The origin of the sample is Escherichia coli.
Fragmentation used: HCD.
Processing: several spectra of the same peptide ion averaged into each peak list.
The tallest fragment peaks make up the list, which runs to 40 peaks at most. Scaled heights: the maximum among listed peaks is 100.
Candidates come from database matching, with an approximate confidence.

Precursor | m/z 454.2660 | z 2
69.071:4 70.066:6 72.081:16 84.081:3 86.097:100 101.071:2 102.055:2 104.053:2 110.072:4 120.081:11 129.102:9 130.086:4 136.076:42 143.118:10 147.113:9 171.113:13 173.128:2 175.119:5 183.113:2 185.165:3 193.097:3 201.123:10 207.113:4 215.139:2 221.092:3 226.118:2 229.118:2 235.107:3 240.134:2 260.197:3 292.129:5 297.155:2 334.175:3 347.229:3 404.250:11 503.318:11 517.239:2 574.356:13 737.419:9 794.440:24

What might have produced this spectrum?
IGYAVGSIK, firm

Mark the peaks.
- imm L/I, 86.097
- imm Y, 136.076
- y8, 794.440
- imm V, 72.081
- y6, 574.356
- b2, 171.113
- y5, 503.318
- y4, 404.250
- internal-SI, 201.123
- a2, 143.118
- y1, 147.113
- y1-H2O, 129.102
- y7, 737.419
- internal-GYA, 292.129
- y1-NH3, 130.086
- internal-YA-CO, 207.113
- y2, 260.197
- imm K-NH3, 84.081
- y3, 347.229
- internal-YA, 235.107
- internal-GY, 221.092
- b3, 334.175
- internal-GY-CO, 193.097
- internal-SI-CO, 173.128
- internal-SI-H2O, 183.113

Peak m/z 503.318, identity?
Assignment for m/z 503.318: y5, i.e. the last 5 residues (VGSIK), charge 1+.

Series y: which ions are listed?
y1, y2, y3, y4, y5, y6, y7 and y8.

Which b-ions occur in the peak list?
b2 and b3.